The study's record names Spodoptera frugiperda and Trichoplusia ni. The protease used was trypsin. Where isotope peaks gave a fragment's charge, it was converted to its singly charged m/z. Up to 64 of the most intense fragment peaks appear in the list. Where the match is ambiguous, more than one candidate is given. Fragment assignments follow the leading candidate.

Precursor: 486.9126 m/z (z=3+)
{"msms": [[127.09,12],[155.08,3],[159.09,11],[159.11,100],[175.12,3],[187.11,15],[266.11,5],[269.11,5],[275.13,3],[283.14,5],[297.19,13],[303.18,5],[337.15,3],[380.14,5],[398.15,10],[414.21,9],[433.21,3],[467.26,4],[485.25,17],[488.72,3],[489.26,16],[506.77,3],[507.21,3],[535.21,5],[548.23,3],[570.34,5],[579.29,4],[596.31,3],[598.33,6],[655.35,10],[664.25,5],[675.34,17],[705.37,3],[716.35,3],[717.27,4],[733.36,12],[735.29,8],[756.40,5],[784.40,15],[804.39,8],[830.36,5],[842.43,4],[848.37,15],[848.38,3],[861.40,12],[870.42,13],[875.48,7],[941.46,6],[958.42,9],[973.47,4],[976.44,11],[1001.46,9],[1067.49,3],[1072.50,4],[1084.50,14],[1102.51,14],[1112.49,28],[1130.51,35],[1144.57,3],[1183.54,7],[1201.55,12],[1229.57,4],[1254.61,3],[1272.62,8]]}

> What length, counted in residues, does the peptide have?
11 residues.

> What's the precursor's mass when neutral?
It comes to 1457.716 Da, via (m/z − 1.00728) × 3.

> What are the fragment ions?
175.12 y1, 303.18 y2, 489.26 y3, 675.34 y4, 804.39 y5, 861.40 y6, 414.21 b3, 485.25 b4, 598.33 b5, 655.35 b6, 784.40 b7, 570.34 a5, 756.40 a7, 159.09 imm W

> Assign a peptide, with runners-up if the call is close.
* RQEALGEWWQR (confidence 99%)

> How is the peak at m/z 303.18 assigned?
What appears at m/z 303.18 is y2, namely the last 2 residues (QR), charge 1+.